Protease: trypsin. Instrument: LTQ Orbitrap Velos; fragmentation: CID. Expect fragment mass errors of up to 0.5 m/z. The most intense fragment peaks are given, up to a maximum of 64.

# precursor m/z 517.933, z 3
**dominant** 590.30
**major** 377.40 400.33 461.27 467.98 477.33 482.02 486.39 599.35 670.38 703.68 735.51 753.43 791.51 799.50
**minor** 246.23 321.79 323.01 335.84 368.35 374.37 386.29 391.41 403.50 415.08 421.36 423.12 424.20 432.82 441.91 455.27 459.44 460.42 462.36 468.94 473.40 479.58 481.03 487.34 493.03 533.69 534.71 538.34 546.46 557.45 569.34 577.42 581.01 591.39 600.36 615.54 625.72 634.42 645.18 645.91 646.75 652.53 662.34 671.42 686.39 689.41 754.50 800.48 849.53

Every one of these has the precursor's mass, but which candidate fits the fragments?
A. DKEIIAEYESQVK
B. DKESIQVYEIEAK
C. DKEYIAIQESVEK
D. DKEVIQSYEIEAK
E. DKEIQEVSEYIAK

Answer: A
How many b and y ions match? 18 for A, 7 for B, 5 for C, 7 for D and 5 for E.

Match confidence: confident, 98%
Labelled peaks:
y2	246.23
b6^2+	335.84
y3	374.37
y6^2+	377.40
b7^2+	400.33
y7^2+	441.91
y4	461.27
y4 isotope	462.36
y8^2+	477.33
b8^2+	482.02
b4	486.39
y9^2+	533.69
b9^2+	546.46
y5	590.30
y5 isotope	591.39
b5	599.35
b5 isotope	600.36
b6	670.38
b6 isotope	671.42
b12^2+	703.68
y6	753.43
y6 isotope	754.50
b7	799.50
b7 isotope	800.48